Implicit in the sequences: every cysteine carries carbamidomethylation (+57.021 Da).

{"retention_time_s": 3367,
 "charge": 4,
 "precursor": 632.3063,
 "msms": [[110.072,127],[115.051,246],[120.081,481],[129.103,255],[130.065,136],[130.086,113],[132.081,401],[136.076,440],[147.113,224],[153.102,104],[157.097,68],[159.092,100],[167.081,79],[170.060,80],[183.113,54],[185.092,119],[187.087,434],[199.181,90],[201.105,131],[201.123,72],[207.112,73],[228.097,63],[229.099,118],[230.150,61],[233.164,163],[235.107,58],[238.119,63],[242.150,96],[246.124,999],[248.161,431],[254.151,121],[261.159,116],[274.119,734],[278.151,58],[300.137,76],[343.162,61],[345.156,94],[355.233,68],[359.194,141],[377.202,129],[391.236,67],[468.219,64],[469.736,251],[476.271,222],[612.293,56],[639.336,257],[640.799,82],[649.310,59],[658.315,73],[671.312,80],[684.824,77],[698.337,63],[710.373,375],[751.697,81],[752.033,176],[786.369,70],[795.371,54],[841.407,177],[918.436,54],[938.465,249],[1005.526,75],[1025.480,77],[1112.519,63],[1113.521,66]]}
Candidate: SWASLFHDSKPSASSPMAYVETK [firm]
Theoretical neutral mass: 2525.1897 Da
Mass error: +2.5 ppm
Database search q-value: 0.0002
Protein match: Ubiquitin carboxyl-terminal hydrolase 10 (Usp10, P52479)
Residues: 335-357
Species: Mus musculus
Measured neutral mass: 2525.196 Da
Explained peaks:
147.113 y1 +K
248.161 y2 +T
377.202 y3 +E
476.271 y4 +V
639.336 y5 +Y
710.373 y6 +A
841.407 y7 +M
938.465 y8 +P
469.736 y8²⁺
1112.519 y10 +SS
612.293 y17³⁺
751.697 y21³⁺
274.119 b2 +SW
345.156 b3 +A
129.103 y1-H2O
130.086 y1-NH3
230.150 y2-H2O
359.194 y3-H2O
246.124 a2
157.097 int(PS-CO)
167.081 int(PS-H2O)
183.113 int(SL-H2O)
185.092 int(PS)
201.105 int(PM-CO)
201.123 int(SL)
207.112 int(AY-CO)
229.099 int(PM)
233.164 int(LF-CO)
235.107 int(AY)
261.159 int(LF)
300.137 int(PMA)
343.162 int(PSAS)
468.219 int(HDSK)
110.072 immonium H
120.081 immonium F
136.076 immonium Y
159.092 immonium W
752.033 y21³⁺ iso1
1113.521 y10 iso1

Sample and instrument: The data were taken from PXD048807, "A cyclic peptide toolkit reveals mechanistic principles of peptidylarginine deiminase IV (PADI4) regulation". The sample originates from Mus musculus. Sample conditions: strain: E14 mouse embryonic stem cells; material: cell lysate; genotype: stable expression of human PADI4; extract: cyclic peptide pull-down. Proteins were cut into peptides with trypsin. Recorded with HCD fragmentation (instrument: Q Exactive).